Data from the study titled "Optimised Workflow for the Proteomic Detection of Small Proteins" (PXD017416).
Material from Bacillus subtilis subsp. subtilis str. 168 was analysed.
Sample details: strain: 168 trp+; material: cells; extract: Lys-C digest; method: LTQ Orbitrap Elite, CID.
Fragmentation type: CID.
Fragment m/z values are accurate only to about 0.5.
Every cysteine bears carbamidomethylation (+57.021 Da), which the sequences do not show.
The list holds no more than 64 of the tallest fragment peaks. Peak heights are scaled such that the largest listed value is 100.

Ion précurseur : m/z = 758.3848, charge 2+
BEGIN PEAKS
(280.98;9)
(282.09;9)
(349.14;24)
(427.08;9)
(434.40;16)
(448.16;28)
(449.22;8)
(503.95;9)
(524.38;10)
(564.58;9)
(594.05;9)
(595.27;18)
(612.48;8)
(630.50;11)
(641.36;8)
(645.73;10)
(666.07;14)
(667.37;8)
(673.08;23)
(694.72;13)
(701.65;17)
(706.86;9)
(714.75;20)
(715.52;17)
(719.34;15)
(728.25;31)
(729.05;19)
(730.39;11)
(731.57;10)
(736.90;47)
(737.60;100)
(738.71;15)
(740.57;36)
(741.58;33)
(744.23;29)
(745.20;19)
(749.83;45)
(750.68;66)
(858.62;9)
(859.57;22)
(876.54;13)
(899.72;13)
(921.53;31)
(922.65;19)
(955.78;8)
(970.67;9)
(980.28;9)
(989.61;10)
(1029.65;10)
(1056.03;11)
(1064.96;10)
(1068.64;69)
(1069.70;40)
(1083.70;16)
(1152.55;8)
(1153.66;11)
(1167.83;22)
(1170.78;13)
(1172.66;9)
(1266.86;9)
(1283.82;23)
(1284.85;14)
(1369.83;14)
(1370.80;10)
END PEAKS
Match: (+43.01)-AAYVFYPHTIYK - 0.85
Mods: carbamylation on the N-terminus
Chemical formula: C75H102N16O18
Theoretical neutral mass: 1514.7558 Da
Protein match: Ribonucleoside-diphosphate reductase subunit alpha (nrdE, P50620)
Measured neutral mass: 1514.755 Da
Residues whose order the peaks leave open: Y6-H8, T9-Y11
Matched peaks:
349.14: b3
448.16: b4
449.22: b4 M+1
524.38: y4
595.27: b5
666.07: y10^2
701.65: y11^2
749.83: precursor-H2O^2
921.53: y7
922.65: y7 M+1
1068.64: y8
1069.70: y8 M+1
1167.83: y9
1369.83: b11
1370.80: b11 M+1